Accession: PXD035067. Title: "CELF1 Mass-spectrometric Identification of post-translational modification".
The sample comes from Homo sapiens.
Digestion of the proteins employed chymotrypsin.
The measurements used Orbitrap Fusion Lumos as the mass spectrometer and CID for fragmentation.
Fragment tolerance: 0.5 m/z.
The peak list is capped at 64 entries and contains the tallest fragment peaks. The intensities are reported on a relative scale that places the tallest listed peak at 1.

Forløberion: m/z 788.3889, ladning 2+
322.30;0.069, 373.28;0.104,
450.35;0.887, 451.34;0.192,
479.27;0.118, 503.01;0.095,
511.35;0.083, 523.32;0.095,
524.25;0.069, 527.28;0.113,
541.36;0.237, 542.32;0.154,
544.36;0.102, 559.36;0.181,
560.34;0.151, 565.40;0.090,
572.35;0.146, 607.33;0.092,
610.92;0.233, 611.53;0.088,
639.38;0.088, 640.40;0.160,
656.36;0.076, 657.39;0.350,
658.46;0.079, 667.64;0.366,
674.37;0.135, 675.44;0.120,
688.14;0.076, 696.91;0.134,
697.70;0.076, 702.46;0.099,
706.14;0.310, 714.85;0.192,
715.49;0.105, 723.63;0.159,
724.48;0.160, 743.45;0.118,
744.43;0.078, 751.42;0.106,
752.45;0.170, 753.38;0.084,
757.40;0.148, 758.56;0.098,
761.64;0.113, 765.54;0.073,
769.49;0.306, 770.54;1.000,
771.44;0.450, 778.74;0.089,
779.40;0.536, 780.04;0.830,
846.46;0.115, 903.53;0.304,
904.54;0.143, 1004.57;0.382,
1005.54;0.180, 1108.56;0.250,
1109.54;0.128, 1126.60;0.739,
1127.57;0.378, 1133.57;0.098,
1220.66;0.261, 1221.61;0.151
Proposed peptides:
- ELISETGGSHDKRF [0.99]
Calculated mass: 1574.7689 Da
Mass error: -3.6 ppm
Peak identities: y3 (450.35), b11 (1126.60), p-H2O^2+ (779.40), y9 (1004.57), b11 isotope (1127.57), y12^2+ (667.64), b13^2+ (706.14), b8-H2O (769.49), y8 (903.53), y11 (1220.66), b11-H2O (1108.56), y11^2+ (610.92), y3 isotope (451.34), y9 isotope (1005.54), y11 isotope (1221.61), b5 (572.35), y8 isotope (904.54), b11-H2O isotope (1109.54), y7 (846.46), a5 (544.36), y5 (702.46), y10 (1133.57), y9^2+ (503.01), y4 (565.40), b6-NH3 (656.36), y2 (322.30)